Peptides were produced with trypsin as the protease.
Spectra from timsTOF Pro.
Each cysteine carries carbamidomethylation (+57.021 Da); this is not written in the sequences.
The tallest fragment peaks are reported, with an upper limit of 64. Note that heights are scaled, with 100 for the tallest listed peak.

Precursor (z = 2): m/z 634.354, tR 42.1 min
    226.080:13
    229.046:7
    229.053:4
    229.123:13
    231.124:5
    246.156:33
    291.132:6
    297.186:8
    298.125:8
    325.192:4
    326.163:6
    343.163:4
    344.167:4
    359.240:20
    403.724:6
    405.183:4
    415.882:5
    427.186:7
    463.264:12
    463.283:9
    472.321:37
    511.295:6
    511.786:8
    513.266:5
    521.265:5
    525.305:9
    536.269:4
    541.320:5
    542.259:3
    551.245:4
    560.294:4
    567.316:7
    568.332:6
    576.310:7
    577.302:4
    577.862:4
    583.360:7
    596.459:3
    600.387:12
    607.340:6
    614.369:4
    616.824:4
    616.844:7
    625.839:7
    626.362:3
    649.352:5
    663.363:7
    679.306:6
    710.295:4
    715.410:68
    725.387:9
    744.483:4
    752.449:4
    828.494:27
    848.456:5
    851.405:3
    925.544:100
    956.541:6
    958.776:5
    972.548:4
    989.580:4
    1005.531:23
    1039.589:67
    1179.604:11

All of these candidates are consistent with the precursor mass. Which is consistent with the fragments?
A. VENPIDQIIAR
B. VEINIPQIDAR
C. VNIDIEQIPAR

Answer: A

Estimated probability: 0.99
Explained peaks: 246.156 -> y_2 +AR, 359.240 -> y_3 +I, 472.321 -> y_4 +I, 600.387 -> y_5 +Q, 715.410 -> y_6 +D, 828.494 -> y_7 +I, 925.544 -> y_8 +P, 463.283 -> y_8 2+, 1039.589 -> y_9 +N, 229.123 -> b_2 +VE, 343.163 -> b_3 +N, 583.360 -> y_5-NH3, 511.295 -> y_9-H2O 2+, 511.786 -> y_9-NH3 2+, 576.310 -> y_10-NH3 2+, 536.269 -> b_5-NH3, 1005.531 -> b_9-NH3, 625.839 -> precursor-NH3 2+, 567.316 -> int PIDQI